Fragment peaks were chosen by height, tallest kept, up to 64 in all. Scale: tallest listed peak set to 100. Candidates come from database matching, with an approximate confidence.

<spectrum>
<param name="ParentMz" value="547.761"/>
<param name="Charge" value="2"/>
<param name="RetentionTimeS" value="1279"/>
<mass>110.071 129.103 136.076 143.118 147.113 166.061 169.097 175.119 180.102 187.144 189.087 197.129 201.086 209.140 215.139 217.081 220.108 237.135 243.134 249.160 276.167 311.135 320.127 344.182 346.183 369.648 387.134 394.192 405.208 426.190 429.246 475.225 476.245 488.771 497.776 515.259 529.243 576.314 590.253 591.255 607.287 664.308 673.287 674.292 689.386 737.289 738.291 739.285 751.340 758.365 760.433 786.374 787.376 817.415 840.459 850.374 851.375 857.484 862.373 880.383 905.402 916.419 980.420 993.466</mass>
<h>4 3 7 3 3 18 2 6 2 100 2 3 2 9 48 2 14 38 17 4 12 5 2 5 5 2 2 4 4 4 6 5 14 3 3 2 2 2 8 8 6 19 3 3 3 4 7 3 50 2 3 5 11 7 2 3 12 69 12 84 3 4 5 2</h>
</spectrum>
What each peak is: {"175.119": "y1", "187.144": "a2", "189.087": "ES-CO internal", "197.129": "b2-H2O", "201.086": "AE internal", "215.139": "b2", "217.081": "ES internal", "243.134": "LE internal", "276.167": "y2", "344.182": "b3", "405.208": "y3", "476.245": "y4", "607.287": "y5", "664.308": "y6", "751.340": "y7", "862.373": "y8-H2O", "880.383": "y8", "993.466": "y9"}
Sequence: TLESGMAETR, very strong
Mods: none | Molecular formula: C43H75N13O18S | Theoretical neutral mass: 1093.5074 Da | Neutral mass: 1093.507 Da

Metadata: Conditions of this sample: run type: standard. The method of fragmentation was HCD. No biological sample was used; the peptides were synthesised.